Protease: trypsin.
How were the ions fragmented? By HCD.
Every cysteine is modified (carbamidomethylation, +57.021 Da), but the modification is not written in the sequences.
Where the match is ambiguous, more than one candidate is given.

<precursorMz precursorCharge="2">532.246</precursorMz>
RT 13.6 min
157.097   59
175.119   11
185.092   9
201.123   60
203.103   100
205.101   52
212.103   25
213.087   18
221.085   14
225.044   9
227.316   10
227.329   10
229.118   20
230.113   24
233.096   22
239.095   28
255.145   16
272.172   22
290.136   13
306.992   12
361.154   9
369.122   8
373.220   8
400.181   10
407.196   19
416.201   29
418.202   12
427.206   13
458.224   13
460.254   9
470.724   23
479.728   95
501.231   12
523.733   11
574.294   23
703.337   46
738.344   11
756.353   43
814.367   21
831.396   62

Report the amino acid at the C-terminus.
Arginine, symbol R.

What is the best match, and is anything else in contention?
TMQENSTPR (confidence 99%)

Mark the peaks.
175.119 -> y1 | 205.101 -> a2 | 233.096 -> b2 | 255.145 -> y2-NH3 | 272.172 -> y2 | 361.154 -> b3 | 373.220 -> y3 | 400.181 -> int. NSTP | 407.196 -> y7-H2O 2+ | 416.201 -> y7 2+ | 460.254 -> y4 | 523.733 -> prec-NH3 2+ | 574.294 -> y5 | 703.337 -> y6 | 814.367 -> y7-NH3 | 831.396 -> y7

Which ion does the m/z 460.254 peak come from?
The m/z 460.254 peak is y4, meaning the last 4 residues (STPR), charge 1+.

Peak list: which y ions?
y1, y2, y3, y4, y5, y6 and y7.

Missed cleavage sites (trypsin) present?
No site was missed.